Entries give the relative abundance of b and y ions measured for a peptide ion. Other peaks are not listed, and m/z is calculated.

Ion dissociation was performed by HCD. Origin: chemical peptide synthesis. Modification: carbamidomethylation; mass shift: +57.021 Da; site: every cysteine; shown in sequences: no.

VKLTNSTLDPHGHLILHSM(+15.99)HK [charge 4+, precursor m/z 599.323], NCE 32
147.113/271 y1
228.171/282 b2
284.172/75 y2
328.153/105 y5(2+)
341.255/142 b3
384.695/68 y6(2+)
431.207/36 y3
442.568/228 y11(3+)
474.919/999 y12(3+)
497.779/42 y8(2+)
518.239/236 y4
566.308/108 y9(2+)
594.819/336 y10(2+)
603.828/35 b11(2+)
613.649/45 y16(3+)
643.377/44 b6
651.664/67 y17(3+)
655.298/207 y5
663.348/225 y11(2+)
685.346/87 y18(3+)
700.868/137 b13(2+)
704.374/134 b19(3+)
711.875/687 y12(2+)
744.425/73 b7
757.410/114 b14(2+)
768.382/128 y6
769.388/264 y13(2+)
825.930/151 y14(2+)
876.454/125 y15(2+)
881.466/108 y7
919.970/122 y16(2+)
972.536/593 b9
976.992/166 y17(2+)
994.550/45 y8
1027.516/44 y18(2+)
1188.631/45 y10

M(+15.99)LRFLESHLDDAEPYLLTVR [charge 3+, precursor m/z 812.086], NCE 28
175.119/80 y1
261.127/22 b2
375.235/63 y3
431.263/109 y7(2+)
488.319/72 y4
515.761/501 b8(2+)
572.303/235 b9(2+)
601.403/81 y5
629.816/322 b10(2+)
677.380/24 b5
687.330/588 b11(2+)
722.848/388 b12(2+)
764.466/69 y6
771.402/53 y13(2+)
787.369/718 b13(2+)
806.423/509 b6
814.918/117 y14(2+)
835.896/20 b14(2+)
861.519/999 y7
893.455/262 b7
917.427/45 b15(2+)
973.969/23 b16(2+)
990.562/213 y8
1030.511/127 b17(2+)
1030.514/127 b8
1176.626/158 y10
1291.653/341 y11
1404.737/130 y12
1573.732/17 b13

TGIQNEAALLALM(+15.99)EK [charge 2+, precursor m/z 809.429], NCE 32
147.113/87 y1
159.076/202 b2
272.160/409 b3
276.155/169 y2
400.219/290 b4
423.191/751 y3
514.262/91 b5
536.275/564 y4
607.312/999 y5
643.305/154 b6
673.853/24 y12(2+)
714.342/64 b7
720.396/700 y6
785.379/89 b8
833.480/600 y7
898.463/78 b9
904.517/643 y8
975.554/847 y9
1011.547/29 b10
1082.584/24 b11
1104.597/314 y10
1218.640/508 y11
1346.698/130 y12

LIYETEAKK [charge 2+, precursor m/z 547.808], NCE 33
147.113/126 y1
227.175/198 b2
275.208/97 y2
346.245/111 y3
390.239/20 b3
434.724/110 y7(2+)
475.287/48 y4
491.266/35 y8(2+)
576.335/201 y5
705.378/204 y6
868.441/999 y7
981.525/105 y8

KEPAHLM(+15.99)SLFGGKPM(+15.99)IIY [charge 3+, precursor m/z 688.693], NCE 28
182.081/999 y1
258.145/46 b2
295.165/249 y2
412.210/82 b7(2+)
455.726/78 b8(2+)
512.268/177 b9(2+)
563.294/122 b5
585.802/99 b10(2+)
652.337/152 y5
885.458/167 b16(2+)
894.475/278 y8
903.968/124 y16(2+)
942.000/127 b17(2+)
968.489/71 y17(2+)
1023.529/91 b9
1041.544/165 y9

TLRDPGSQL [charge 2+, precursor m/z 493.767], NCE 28
132.102/291 y1
215.139/140 b2
243.637/18 b4(2+)
260.160/153 y2
292.164/12 b5(2+)
320.674/211 b6(2+)
347.193/32 y3
364.190/339 b7(2+)
371.240/107 b3
404.214/6 y4
428.220/377 b8(2+)
443.243/15 y8(2+)
486.267/582 b4
501.267/98 y5
583.320/73 b5
616.294/22 y6
640.341/788 b6
727.373/999 b7
772.395/274 y7
855.432/624 b8
885.479/24 y8

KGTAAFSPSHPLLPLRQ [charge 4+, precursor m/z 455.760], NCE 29
147.076/380 y1
186.124/53 b2
257.161/257 y4(2+)
287.171/29 b3
303.178/63 y2
332.177/72 b7(2+)
358.208/224 b4
370.245/40 y6(2+)
386.565/96 y10(3+)
416.262/170 y3
418.771/99 y7(2+)
429.246/896 b5
487.301/233 y8(2+)
488.277/59 y13(3+)
492.749/39 b10(2+)
513.314/798 y4
530.817/136 y9(2+)
541.275/46 b11(2+)
576.314/665 b6
579.343/999 y10(2+)
597.817/139 b12(2+)
622.859/568 y11(2+)
626.398/204 y5
654.359/50 b13(2+)
663.346/72 b7
696.393/145 y12(2+)
739.482/59 y6
836.535/839 y7
984.490/42 b10

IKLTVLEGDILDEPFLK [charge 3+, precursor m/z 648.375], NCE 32
147.113/124 y1
242.186/90 b2
260.197/100 y2
355.270/32 b3
407.265/22 y3
431.239/62 y7(2+)
456.318/18 b4
485.284/85 b9(2+)
504.318/531 y4
545.295/304 y9(2+)
555.386/146 b5
633.361/291 y5
668.471/113 b6
748.388/999 y6
797.513/53 b7
861.472/786 y7
969.562/694 b9
974.556/93 y8
1082.646/245 b10
1146.604/98 y10
1275.647/18 y11

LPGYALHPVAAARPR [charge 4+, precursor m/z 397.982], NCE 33
175.119/29 y1
211.144/15 b2
268.166/23 b3
272.172/39 y2
279.840/99 y8(3+)
285.677/9 y5(2+)
321.196/88 y6(2+)
325.526/88 y9(3+)
363.221/14 y10(3+)
370.730/125 y7(2+)
386.900/38 y11(3+)
419.256/999 y8(2+)
428.273/6 y3
431.229/4 b4
441.254/41 y12(3+)
460.262/70 y13(3+)
487.786/223 y9(2+)
492.613/31 y14(3+)
499.310/17 y4
502.266/71 b5
544.328/95 y10(2+)
570.347/32 y5
579.846/167 y11(2+)
615.350/4 b6
641.384/108 y6
661.378/55 y12(2+)
689.889/165 y13(2+)
740.453/48 y7
837.505/187 y8
974.564/6 y9

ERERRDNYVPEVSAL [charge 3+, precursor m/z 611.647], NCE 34
132.102/396 y1
203.139/303 y2
286.151/32 b2
290.171/38 y3
364.202/30 b5(2+)
415.194/40 b3
421.715/56 b6(2+)
478.736/24 b7(2+)
560.268/82 b8(2+)
571.295/24 b4
609.802/328 b9(2+)
615.335/21 y6
658.329/80 b10(2+)
722.850/999 b11(2+)
727.396/20 b5
772.384/191 b12(2+)
815.900/75 b13(2+)
842.423/44 b6
851.419/102 b14(2+)